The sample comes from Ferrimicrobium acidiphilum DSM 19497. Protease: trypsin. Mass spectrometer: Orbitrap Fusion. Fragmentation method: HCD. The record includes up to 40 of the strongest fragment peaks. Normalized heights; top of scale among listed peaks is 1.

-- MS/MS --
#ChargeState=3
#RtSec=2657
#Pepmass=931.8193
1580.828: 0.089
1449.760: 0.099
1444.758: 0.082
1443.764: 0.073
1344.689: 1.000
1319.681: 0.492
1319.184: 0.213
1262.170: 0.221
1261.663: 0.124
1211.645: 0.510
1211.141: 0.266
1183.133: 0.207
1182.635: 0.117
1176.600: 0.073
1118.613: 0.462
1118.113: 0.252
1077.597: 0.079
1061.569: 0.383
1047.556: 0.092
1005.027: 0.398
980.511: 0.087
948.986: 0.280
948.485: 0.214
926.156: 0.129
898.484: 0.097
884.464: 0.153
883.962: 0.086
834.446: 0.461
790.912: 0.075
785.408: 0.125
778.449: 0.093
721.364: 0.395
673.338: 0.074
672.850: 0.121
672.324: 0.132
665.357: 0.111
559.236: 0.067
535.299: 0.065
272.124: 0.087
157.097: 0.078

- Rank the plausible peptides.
  GVDTGELLLESVHVPAENVIGEVGGFR
Match confidence: near certain

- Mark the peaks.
  157.097 (b2), 272.124 (b3), 535.299 (y5), 559.236 (b6), 672.324 (b7), 672.850 (y13²⁺), 721.364 (y7), 785.408 (b8), 790.912 (y15²⁺), 834.446 (y8), 883.962 (y17²⁺), 884.464 (y17²⁺ isotope), 898.484 (b9), 926.156 (parent-NH3³⁺), 948.485 (y18²⁺), 948.986 (y18²⁺ isotope), 980.511 (b19²⁺), 1005.027 (y19²⁺), 1047.556 (y10), 1061.569 (y20²⁺), 1118.113 (y21²⁺), 1118.613 (y21²⁺ isotope), 1176.600 (y11), 1182.635 (y22²⁺), 1183.133 (y22²⁺ isotope), 1211.141 (y23²⁺), 1211.645 (y23²⁺ isotope), 1261.663 (y24²⁺), 1262.170 (y24²⁺ isotope), 1319.184 (y25²⁺), 1319.681 (y25²⁺ isotope), 1344.689 (y13), 1443.764 (y14), 1444.758 (y14 isotope), 1449.760 (b14), 1580.828 (y15)

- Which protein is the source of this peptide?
  Acyl-CoA dehydrogenase (mmgC3, A0A0D8FUZ2), residues 210 to 236.

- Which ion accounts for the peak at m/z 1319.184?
  Ion: y25²⁺. m/z: 1319.184. Corresponds to the last 25 residues (DTGELLLESVHVPAENVIGEVGGFR), charge 2+.

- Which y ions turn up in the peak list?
  y5, y7, y8, y10, y11, y13, y14, y15, y17, y18, y19, y20, y21, y22, y23, y24 and y25.